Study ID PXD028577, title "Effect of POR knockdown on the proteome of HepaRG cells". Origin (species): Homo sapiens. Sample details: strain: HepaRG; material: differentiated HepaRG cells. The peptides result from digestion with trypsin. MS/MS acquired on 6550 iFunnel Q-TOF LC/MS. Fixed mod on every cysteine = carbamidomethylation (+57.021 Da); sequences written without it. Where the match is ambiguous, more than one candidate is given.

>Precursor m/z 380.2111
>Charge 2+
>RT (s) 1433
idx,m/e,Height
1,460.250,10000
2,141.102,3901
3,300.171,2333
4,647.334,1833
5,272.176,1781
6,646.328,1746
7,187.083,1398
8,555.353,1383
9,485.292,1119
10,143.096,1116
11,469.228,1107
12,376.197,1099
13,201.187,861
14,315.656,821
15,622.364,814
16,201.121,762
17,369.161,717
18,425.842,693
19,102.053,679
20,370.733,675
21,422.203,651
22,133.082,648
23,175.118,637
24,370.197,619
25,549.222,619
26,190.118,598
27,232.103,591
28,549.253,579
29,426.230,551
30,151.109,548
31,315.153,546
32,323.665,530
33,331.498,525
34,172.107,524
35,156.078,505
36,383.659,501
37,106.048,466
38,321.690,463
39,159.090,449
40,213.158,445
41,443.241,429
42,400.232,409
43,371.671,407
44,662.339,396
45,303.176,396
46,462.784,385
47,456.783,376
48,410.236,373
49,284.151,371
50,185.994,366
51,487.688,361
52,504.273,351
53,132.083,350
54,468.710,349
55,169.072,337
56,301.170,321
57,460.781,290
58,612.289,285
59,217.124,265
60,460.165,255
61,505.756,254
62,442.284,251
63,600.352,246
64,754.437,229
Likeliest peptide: GNKTSPR 0.50; or none of these 0.50
Measured neutral mass: 758.408 Da
Peaks accounted for: 175.118 y1; 272.176 y2; 284.151 b6-H2O++; 300.171 b3; 460.250 y4